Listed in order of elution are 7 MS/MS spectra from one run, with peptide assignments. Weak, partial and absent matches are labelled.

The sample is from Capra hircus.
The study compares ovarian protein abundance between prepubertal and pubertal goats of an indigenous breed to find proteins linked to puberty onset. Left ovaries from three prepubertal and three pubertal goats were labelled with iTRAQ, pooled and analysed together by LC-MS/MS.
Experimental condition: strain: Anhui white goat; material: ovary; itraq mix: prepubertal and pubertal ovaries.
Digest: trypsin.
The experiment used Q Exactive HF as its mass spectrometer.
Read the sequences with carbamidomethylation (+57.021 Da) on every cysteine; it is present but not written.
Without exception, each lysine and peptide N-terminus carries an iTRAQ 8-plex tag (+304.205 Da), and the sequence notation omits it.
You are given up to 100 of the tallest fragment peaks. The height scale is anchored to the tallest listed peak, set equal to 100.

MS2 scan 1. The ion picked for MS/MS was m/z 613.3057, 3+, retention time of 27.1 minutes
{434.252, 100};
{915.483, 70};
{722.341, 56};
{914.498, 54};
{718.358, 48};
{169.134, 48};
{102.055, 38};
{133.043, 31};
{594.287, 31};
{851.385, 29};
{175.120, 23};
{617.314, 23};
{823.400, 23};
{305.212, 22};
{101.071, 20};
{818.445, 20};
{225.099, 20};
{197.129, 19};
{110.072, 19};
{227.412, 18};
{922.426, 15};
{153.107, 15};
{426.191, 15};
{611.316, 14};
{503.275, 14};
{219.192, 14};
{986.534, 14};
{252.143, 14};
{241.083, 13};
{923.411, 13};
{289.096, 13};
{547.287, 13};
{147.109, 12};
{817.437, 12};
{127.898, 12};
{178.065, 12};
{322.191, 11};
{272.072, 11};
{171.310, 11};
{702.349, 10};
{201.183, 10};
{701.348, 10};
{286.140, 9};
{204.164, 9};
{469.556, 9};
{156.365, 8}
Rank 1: ECQEAPVTASHFR at M+2, 99%
Calculated monoisotopic mass: 1834.8939 Da
Annotation: {"y1": 175.120, "y2": 322.191, "y5": 617.314, "y6": 718.358, "y7": 817.437, "y8": 914.498, "b1": 434.252, "b2": 594.287, "b3": 722.341, "b4": 851.385, "b5": 922.426, "y6-NH3": 701.348, "int PV-CO": 169.134, "int PV": 197.129, "int SH": 225.099, "int CQ": 289.096, "immonium Q": 101.071, "immonium E": 102.055, "immonium H": 110.072, "immonium C(cam)": 133.043, "intact tag": 305.212, "y6-NH3 isotope": 702.349, "y7 isotope": 818.445}

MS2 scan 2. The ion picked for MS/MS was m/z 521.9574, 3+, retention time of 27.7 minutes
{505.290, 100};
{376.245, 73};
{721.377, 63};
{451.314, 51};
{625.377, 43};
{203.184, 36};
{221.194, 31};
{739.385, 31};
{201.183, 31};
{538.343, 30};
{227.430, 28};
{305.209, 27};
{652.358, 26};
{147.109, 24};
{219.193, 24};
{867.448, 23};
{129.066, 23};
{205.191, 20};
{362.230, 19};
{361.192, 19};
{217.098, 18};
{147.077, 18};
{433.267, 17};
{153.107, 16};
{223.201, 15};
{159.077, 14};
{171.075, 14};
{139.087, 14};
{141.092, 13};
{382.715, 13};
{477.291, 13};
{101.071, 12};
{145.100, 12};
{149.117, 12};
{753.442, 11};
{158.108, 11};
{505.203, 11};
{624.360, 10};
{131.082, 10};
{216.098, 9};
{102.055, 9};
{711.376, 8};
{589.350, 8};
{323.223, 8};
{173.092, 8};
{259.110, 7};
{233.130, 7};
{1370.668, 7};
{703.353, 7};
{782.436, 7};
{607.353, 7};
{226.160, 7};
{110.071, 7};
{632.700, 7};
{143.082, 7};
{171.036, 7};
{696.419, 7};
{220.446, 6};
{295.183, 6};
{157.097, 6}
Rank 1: AEFSAGASSK at M+1, 99%
Calculated monoisotopic mass: 1561.8561 Da
Annotation: {"y1": 451.314, "y1++": 226.160, "y2": 538.343, "y3": 625.377, "y4": 696.419, "y5": 753.442, "b1": 376.245, "b2": 505.290, "b3": 652.358, "b4": 739.385, "b6": 867.448, "b4-H2O": 721.377, "a2": 477.291, "a3": 624.360, "int AG-CO": 101.071, "int AG": 129.066, "int SA-CO": 131.082, "int SA": 159.077, "int SAG": 216.098, "immonium E": 102.055, "intact tag": 305.209}

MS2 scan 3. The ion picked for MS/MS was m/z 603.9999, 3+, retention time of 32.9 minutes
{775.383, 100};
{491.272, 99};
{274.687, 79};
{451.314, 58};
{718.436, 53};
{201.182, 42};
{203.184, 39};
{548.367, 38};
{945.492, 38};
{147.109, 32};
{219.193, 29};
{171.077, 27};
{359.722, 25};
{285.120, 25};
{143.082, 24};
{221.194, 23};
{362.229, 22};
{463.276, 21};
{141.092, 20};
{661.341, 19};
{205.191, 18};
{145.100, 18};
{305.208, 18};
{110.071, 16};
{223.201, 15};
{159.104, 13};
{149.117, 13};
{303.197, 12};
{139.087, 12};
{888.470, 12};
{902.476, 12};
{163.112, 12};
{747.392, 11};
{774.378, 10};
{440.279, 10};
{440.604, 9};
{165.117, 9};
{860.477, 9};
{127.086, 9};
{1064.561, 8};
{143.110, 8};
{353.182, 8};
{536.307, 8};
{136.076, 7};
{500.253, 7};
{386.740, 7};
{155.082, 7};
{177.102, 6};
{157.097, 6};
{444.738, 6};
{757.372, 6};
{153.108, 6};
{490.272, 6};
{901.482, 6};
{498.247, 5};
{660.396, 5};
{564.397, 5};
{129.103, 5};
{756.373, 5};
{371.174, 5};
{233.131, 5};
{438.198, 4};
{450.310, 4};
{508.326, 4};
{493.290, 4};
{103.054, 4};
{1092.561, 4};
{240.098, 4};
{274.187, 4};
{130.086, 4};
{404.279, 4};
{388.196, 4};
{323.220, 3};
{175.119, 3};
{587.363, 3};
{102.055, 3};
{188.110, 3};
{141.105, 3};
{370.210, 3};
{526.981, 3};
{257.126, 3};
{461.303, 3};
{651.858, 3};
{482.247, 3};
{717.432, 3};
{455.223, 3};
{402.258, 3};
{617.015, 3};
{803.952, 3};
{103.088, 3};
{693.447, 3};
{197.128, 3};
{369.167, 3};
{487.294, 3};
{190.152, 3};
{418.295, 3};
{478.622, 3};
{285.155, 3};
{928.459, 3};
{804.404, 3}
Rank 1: GEP(ox)GNIGFP(ox)GPK, 75%
Annotation: {"y1": 451.314, "y2": 548.367, "y2++": 274.687, "y3++": 303.197, "y4": 718.436, "y4++": 359.722, "b1": 362.229, "b2": 491.272, "b4": 661.341, "b5": 775.383, "b6": 888.470, "b7": 945.492, "b8": 1092.561, "y10-NH3++": 651.858, "b5-H2O": 757.372, "b7-NH3": 928.459, "a2": 463.276, "a5": 747.392, "a6": 860.477, "a8": 1064.561, "int GP-CO": 127.086, "int P(ox)G-CO": 143.082, "int GP": 155.082, "int P(ox)G": 171.077, "int P(ox)GN": 285.120, "int GNI": 285.155, "int P(ox)GNIG": 455.223, "immonium E": 102.055, "intact tag": 305.208}

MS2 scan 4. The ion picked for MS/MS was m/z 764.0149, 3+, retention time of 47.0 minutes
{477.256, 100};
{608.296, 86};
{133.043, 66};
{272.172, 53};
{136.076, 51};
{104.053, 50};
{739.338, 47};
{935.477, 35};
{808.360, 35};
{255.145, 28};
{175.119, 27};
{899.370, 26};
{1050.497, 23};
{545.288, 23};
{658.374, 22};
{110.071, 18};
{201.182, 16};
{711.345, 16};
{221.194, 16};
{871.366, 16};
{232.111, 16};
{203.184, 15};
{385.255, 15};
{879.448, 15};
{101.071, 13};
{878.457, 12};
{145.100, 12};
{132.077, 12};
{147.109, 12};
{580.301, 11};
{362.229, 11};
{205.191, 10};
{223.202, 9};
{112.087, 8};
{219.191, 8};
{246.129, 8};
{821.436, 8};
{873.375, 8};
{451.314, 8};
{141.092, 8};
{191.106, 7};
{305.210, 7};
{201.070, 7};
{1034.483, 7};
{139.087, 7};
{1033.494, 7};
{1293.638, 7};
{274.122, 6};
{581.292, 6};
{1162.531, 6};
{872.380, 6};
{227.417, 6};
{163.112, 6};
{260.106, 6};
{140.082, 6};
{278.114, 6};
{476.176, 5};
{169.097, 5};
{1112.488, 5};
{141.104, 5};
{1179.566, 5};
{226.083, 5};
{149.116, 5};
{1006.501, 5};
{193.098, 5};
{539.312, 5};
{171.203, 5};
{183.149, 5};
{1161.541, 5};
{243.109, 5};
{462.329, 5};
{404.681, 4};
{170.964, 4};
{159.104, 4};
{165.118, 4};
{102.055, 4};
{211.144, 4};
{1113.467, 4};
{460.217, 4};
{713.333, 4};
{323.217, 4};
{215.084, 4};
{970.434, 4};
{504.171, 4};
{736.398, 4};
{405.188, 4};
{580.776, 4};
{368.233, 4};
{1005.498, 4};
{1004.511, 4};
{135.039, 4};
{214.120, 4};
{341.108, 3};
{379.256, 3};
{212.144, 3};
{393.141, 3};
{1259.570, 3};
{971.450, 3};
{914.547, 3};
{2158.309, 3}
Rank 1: GDMMCVNQN(deam)GGYLCIPR, 90%
Calculated monoisotopic mass: 2289.0317 Da
Mass error: -3.9 ppm
Annotation: {"y1": 175.119, "y2": 272.172, "y3": 385.255, "y4": 545.288, "y5": 658.374, "y6": 821.436, "y7": 878.457, "y8": 935.477, "y9": 1050.497, "b1": 362.229, "b2": 477.256, "b3": 608.296, "b4": 739.338, "b5": 899.370, "b7": 1112.488, "y2-NH3": 255.145, "y3-NH3": 368.233, "y9-NH3": 1033.494, "y10-NH3": 1161.541, "a3": 580.301, "a4": 711.345, "int IP-CO": 183.149, "int IP": 211.144, "int VN": 214.120, "int CV-CO": 232.111, "int NQ": 243.109, "int LC-CO": 246.129, "int CV": 260.106, "int LC": 274.122, "int GGY": 278.114, "int N(deam)GGY": 393.141, "immonium Q": 101.071, "immonium M": 104.053, "immonium R-NH3": 112.087, "immonium C(cam)": 133.043, "immonium Y": 136.076}

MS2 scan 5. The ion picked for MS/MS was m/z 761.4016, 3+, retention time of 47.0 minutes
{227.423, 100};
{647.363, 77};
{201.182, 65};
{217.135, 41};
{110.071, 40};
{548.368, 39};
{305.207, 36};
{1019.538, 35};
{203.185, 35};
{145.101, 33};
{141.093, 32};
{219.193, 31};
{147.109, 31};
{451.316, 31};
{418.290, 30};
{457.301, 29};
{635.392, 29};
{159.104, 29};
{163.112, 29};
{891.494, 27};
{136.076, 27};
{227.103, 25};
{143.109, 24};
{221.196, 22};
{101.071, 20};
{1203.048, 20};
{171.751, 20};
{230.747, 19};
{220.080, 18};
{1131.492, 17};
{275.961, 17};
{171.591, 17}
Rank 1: LNDPFQPFPGNDSPK at M+1, 80%; alternatively LNDPFQPFPGN(deam)DSPK, 15%
Annotation for the first candidate: {"y1": 451.316, "y2": 548.368, "y3": 635.392, "b1": 418.290, "b3": 647.363, "b5": 891.494, "b6": 1019.538, "immonium Q": 101.071}

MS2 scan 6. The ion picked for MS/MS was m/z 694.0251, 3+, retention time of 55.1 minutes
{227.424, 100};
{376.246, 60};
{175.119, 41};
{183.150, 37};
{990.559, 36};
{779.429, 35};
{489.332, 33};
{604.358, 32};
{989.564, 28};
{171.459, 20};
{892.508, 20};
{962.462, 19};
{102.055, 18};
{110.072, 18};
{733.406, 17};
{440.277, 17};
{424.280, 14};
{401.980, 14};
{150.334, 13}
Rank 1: AIDENN(deam)EPIACFLIR, 60%; alternatively AIDEN(deam)NEPIACFLIR, 30%
Annotation for the first candidate: {"y1": 175.119, "y6": 779.429, "y7": 892.508, "y8": 989.564, "b1": 376.246, "b2": 489.332, "b3": 604.358, "b4": 733.406, "b6": 962.462, "immonium E": 102.055}

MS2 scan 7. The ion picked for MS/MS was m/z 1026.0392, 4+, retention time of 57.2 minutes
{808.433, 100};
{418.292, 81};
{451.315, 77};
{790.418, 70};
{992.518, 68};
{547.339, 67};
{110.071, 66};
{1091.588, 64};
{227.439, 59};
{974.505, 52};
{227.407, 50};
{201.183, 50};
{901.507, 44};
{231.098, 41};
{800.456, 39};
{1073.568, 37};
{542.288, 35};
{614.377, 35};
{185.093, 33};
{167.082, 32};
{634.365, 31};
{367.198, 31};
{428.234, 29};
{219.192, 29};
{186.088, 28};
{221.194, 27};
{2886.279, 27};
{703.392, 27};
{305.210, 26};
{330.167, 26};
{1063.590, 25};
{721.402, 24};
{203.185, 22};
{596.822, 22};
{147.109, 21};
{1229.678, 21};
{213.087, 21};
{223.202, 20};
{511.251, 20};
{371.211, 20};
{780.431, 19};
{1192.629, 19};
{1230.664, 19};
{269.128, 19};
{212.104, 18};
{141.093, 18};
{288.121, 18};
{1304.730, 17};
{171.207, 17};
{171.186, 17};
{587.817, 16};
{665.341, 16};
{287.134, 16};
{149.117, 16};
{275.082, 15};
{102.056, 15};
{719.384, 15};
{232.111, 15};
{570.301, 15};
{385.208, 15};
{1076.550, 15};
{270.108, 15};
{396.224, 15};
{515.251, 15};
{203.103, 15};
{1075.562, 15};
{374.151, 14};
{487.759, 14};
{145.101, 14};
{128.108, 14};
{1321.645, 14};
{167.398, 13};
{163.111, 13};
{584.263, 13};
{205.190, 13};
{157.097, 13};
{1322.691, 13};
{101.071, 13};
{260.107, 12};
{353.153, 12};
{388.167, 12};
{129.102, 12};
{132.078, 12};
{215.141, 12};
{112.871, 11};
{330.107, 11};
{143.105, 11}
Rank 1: IESSSPSVTEGQTLDLNCVVAGLAHSQITWYK at M+2, 70%; alternatively IESSSPSVTEGQTLDLN(deam)CVVAGLAHSQITWYK at M+1, 15%
Annotation for the first candidate: {"y1": 451.315, "y2": 614.377, "y3": 800.456, "y4": 901.507, "y7": 1229.678, "y9++": 719.384, "b1": 418.292, "b2": 547.339, "b3": 634.365, "b4": 721.402, "b5": 808.433, "b7": 992.518, "b8": 1091.588, "b9": 1192.629, "b4-H2O": 703.392, "b5-H2O": 790.418, "b7-H2O": 974.505, "b8-H2O": 1073.568, "a5": 780.431, "a8": 1063.590, "int SP-CO": 157.097, "int SP-H2O": 167.082, "int SP": 185.093, "int GQ": 186.088, "int TE-CO": 203.103, "int TE-H2O": 213.087, "int TE": 231.098, "int CV-CO": 232.111, "int CV": 260.107, "int NC": 275.082, "int GQT": 287.134, "int VTE": 330.167, "int HSQ": 353.153, "int PSVT": 385.208, "immonium Q": 101.071, "immonium E": 102.056, "immonium H": 110.071, "intact tag": 305.210}